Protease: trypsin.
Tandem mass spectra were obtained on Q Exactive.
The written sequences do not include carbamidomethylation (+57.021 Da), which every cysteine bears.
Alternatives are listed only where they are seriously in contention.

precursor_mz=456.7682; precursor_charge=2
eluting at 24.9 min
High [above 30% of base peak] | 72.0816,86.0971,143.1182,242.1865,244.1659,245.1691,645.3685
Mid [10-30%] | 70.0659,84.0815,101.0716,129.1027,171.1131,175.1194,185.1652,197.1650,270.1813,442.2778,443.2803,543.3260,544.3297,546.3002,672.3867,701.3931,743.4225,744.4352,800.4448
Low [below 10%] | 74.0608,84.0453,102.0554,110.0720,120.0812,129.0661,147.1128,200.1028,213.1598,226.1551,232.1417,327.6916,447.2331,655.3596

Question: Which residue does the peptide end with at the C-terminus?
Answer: R, arginine.

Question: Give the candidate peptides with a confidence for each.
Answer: {"LGAQTPLGR": "98%"}

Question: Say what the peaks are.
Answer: 86.0971 [L/I immonium] | 143.1182 [a2+] | 171.1131 [b2+] | 442.2778 [y4+] | 175.1194 [y1+] | 70.0659 [P immonium] | 543.3260 [y5+] | 101.0716 [Q immonium] | 84.0453 [Q-NH3 immonium] | 232.1417 [y2+] | 74.0608 [T immonium]

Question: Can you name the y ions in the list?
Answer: y1, y2, y4 and y5.

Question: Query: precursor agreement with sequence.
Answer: The m/z calculates to 456.7667, so the error is +3.3 ppm.